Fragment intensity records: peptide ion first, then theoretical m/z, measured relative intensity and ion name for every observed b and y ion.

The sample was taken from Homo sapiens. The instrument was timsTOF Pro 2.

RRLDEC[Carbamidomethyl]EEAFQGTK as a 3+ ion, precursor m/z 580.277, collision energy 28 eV
248.160(2) (y_2)
271.164(1) (b_4^2+)
305.182(2) (y_3)
390.698(2) (y_7^2+)
415.701(3) (b_6^2+)
426.294(1) (b_3)
433.241(1) (y_4)
480.222(2) (b_7^2+)
535.235(2) (y_9^2+)
541.320(2) (b_4)
544.743(4) (b_8^2+)
580.262(100) (b_9^2+)
580.309(4) (y_5)
651.346(1) (y_6)
653.796(4) (b_10^2+)
670.363(1) (b_5)
717.825(4) (b_11^2+)
746.336(2) (b_12^2+)
780.389(2) (y_7)
796.860(2) (b_13^2+)
909.431(1) (y_8)
1069.462(1) (y_9)
1159.516(1) (b_9)
1198.505(1) (y_10)

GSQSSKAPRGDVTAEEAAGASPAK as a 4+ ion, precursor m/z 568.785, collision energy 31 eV
273.119(22) (b_3)
315.203(42) (y_3)
402.235(30) (y_4)
447.183(24) (b_5)
473.272(29) (y_5)
530.293(100) (y_6)
585.797(26) (b_12^2+)
601.330(86) (y_7)
636.321(27) (b_13^2+)
671.839(51) (b_14^2+)
672.367(23) (y_8)
736.360(44) (b_15^2+)
765.381(19) (y_16^2+)
800.882(54) (b_16^2+)
801.410(20) (y_9)
836.400(22) (b_17^2+)
900.430(20) (b_19^2+)
1071.518(14) (b_11)
1170.586(9) (b_12)
1201.606(9) (y_13)

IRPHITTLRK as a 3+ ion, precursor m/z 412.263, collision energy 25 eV
252.656(21) (b_4^2+)
270.192(14) (b_2)
303.214(18) (y_2)
366.242(19) (y_6^2+)
416.298(19) (y_3)
504.304(68) (b_4)
517.346(21) (y_4)
561.349(16) (y_9^2+)
617.388(12) (b_5)
618.393(100) (y_5)
731.477(11) (y_6)

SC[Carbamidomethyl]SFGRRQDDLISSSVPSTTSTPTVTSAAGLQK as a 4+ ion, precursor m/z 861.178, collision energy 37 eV
536.803(70) (y_11^2+)
674.383(76) (y_7)
761.857(97) (b_13^2+)
775.431(86) (y_8)
848.889(60) (b_15^2+)
874.499(53) (y_9)
898.423(100) (b_16^2+)
975.547(43) (y_10)
1040.990(52) (b_19^2+)
1072.600(57) (y_11)
1091.513(54) (b_20^2+)
1135.029(7) (b_21^2+)
1173.647(6) (y_12)
1185.553(61) (b_22^2+)

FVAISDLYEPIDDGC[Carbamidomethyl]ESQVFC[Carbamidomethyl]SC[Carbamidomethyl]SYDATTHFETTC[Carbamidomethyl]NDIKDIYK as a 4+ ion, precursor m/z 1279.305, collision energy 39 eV
247.144(100) (b_2)
431.265(58) (b_4)
518.297(31) (b_5)
633.324(60) (b_6)
746.408(43) (b_7)
909.472(61) (b_8)
1038.514(30) (b_9)

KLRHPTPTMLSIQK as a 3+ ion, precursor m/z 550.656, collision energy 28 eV
275.171(32) (y_2)
367.227(74) (b_6^2+)
388.255(36) (y_3)
415.753(42) (b_7^2+)
459.260(100) (y_8^2+)
466.277(67) (b_8^2+)
475.287(89) (y_4)
509.784(34) (y_9^2+)
531.797(7) (b_9^2+)
535.346(34) (b_4)
558.310(11) (y_10^2+)
588.340(47) (b_10^2+)
588.372(36) (y_5)
631.856(35) (b_11^2+)
632.399(32) (b_5)
688.398(16) (b_12^2+)
704.890(28) (y_12^2+)
719.412(58) (y_6)
733.447(78) (b_6)
752.427(30) (b_13^2+)
761.432(35) (y_13^2+)
820.460(32) (y_7)
830.500(22) (b_7)
917.512(39) (y_8)
1018.560(20) (y_9)
1115.613(29) (y_10)
1252.672(22) (y_11)

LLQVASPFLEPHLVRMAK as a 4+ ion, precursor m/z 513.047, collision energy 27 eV
355.234(61) (b_3)
427.755(67) (y_7^2+)
454.302(51) (b_4)
476.281(43) (y_8^2+)
505.292(75) (y_4)
525.340(34) (b_5)
597.345(100) (y_10^2+)
670.879(34) (y_11^2+)
719.405(70) (y_12^2+)
762.921(51) (y_13^2+)
847.974(70) (y_15^2+)
854.503(50) (y_7)
951.556(33) (y_8)

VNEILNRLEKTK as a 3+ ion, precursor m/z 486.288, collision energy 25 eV
248.160(47) (y_2)
343.161(23) (b_3)
444.767(44) (y_7^2+)
501.309(77) (y_8^2+)
505.298(44) (y_4)
557.851(48) (y_9^2+)
622.372(100) (y_10^2+)
679.394(67) (y_11^2+)
888.526(36) (y_7)
1001.610(31) (y_8)

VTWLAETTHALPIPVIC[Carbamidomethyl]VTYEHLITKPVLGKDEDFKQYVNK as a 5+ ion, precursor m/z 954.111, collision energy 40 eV
387.203(68) (b_3)
500.287(94) (b_4)
520.264(40) (b_9^2+)
523.287(34) (y_4)
555.783(59) (b_10^2+)
571.324(72) (b_5)
612.325(81) (b_11^2+)
651.346(49) (y_5)
660.851(65) (b_12^2+)
700.366(57) (b_6)
717.393(74) (b_13^2+)
765.919(67) (b_14^2+)
779.441(85) (y_6)
815.454(66) (b_15^2+)
871.996(100) (b_16^2+)
890.467(61) (y_15^2+)
954.515(73) (y_16^2+)
1039.521(35) (b_9)
1110.558(31) (b_10)
1170.579(20) (y_9)
1186.652(18) (y_20^2+)
1223.642(66) (b_11)
1251.174(61) (y_21^2+)
1413.701(70) (y_11)
1433.779(36) (b_13)
1512.779(15) (y_25^2+)

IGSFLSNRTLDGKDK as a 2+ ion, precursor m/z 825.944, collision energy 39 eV
405.213(68) (b_4)
447.256(100) (y_4)
776.415(48) (y_7)
932.516(49) (y_8)
1089.605(30) (b_10)
1204.632(14) (b_11)